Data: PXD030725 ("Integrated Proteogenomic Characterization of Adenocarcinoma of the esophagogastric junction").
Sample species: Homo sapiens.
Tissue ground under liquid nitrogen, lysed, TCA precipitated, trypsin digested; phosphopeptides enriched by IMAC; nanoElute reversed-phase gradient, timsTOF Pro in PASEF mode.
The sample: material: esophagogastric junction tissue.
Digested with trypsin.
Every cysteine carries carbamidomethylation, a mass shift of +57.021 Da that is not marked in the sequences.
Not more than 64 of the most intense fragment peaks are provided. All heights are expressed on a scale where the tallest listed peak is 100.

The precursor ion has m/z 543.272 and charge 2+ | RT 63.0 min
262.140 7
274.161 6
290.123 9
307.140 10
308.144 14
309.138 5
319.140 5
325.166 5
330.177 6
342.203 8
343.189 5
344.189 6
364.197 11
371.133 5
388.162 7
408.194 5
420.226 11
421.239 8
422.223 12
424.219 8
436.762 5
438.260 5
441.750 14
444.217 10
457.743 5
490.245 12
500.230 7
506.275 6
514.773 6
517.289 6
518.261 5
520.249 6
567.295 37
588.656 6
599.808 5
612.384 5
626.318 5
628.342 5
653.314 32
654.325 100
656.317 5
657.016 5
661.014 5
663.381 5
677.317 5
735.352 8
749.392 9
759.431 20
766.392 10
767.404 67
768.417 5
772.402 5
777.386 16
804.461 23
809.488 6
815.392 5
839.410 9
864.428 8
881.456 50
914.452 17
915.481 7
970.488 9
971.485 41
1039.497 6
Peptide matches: {"GFNISFLCK": "confident"}
Modifications: only the fixed ones | Formula: C50H76N12O13S | Theoretical neutral mass: 1084.5376 Da | Matched intensity: 40% | Protein match: Protein diaphanous homolog 1 (DIAPH1, O60610) | Location: 998-1006 | Observed mass: 1084.529 Da | Stretches of unproven order: C8-K9
Ion assignments:
| m/z | ion |
|---|---|
| 290.123 | y2-NH3 |
| 307.140 | y2 |
| 319.140 | b3 |
| 420.226 | y3 |
| 514.773 | y8²⁺ |
| 567.295 | y4 |
| 654.325 | y5 |
| 749.392 | y6-H2O |
| 767.404 | y6 |
| 864.428 | y7-NH3 |
| 881.456 | y7 |